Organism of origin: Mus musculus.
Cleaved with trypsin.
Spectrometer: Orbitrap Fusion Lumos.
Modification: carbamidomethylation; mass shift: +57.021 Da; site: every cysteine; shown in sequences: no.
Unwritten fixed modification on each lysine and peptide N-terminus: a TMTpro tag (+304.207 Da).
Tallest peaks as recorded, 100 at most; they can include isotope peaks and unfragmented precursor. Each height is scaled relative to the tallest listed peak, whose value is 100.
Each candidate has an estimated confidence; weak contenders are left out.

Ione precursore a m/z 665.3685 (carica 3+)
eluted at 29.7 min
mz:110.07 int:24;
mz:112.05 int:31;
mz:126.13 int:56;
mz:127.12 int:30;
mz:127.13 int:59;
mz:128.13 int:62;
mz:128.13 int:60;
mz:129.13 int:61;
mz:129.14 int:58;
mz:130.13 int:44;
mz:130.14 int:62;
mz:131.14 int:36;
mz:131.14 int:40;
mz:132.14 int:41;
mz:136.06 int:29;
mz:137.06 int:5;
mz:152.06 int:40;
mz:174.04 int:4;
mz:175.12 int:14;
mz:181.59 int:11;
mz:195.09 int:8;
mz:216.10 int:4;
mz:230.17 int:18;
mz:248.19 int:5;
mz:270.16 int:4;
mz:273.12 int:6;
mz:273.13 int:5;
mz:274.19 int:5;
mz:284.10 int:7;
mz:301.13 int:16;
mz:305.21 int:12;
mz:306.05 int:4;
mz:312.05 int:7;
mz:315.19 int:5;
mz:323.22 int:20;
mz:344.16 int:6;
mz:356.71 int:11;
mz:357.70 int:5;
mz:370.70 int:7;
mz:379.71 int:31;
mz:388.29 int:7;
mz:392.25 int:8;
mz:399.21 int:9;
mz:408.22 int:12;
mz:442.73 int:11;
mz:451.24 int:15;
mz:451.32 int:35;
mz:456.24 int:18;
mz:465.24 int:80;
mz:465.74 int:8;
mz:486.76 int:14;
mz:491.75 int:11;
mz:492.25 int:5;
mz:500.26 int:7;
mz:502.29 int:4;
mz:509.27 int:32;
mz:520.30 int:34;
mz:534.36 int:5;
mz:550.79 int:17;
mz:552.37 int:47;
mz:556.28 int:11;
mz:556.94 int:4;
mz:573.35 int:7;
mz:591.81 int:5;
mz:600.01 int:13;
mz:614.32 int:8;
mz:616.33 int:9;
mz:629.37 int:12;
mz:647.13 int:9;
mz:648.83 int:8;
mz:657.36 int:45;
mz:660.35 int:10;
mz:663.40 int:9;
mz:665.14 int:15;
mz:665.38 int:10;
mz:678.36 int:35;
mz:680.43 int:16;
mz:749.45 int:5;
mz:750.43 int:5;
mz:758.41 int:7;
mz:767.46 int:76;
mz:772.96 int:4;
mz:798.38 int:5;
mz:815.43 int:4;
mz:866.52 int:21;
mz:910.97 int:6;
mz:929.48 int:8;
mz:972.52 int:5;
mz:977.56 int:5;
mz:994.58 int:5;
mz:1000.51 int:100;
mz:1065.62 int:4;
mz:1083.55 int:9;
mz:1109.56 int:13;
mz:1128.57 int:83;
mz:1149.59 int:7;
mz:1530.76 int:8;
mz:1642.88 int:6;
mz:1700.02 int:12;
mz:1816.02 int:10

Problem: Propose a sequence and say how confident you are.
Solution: SQHTGNAQVSQTK
Estimated confidence: 0.99

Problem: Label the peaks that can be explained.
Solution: [(1000.51, "b7"), (1128.57, "b8"), (465.24, "b6 2+"), (767.46, "y4"), (130.14, "reporter ion"), (128.13, "reporter ion"), (129.13, "reporter ion"), (128.13, "reporter ion"), (127.13, "reporter ion"), (129.14, "reporter ion"), (126.13, "reporter ion"), (552.37, "y2"), (657.36, "b3"), (130.13, "reporter ion"), (132.14, "reporter ion"), (131.14, "reporter ion"), (131.14, "reporter ion"), (451.32, "y1"), (520.30, "b2"), (379.71, "b4 2+"), (127.12, "reporter ion"), (110.07, "immonium H"), (866.52, "y5"), (456.24, "b6-H2O 2+"), (680.43, "y3"), (408.22, "b5 2+"), (629.37, "a3"), (305.21, "tag ion"), (491.75, "b7-H2O 2+"), (556.28, "b8-NH3 2+"), (663.40, "y3-NH3"), (399.21, "b5-H2O 2+"), (648.83, "b10-H2O 2+"), (392.25, "b1"), (929.48, "b6"), (614.32, "b9 2+"), (758.41, "b4"), (370.70, "b4-H2O 2+"), (273.12, "internal TGN"), (344.16, "internal TGNA"), (492.25, "b7-NH3 2+"), (994.58, "y6"), (749.45, "y4-H2O"), (534.36, "y2-H2O"), (977.56, "y6-NH3"), (750.43, "y4-NH3"), (972.52, "a7"), (502.29, "b2-H2O"), (1065.62, "y7"), (216.10, "internal SQ"), (815.43, "b5")]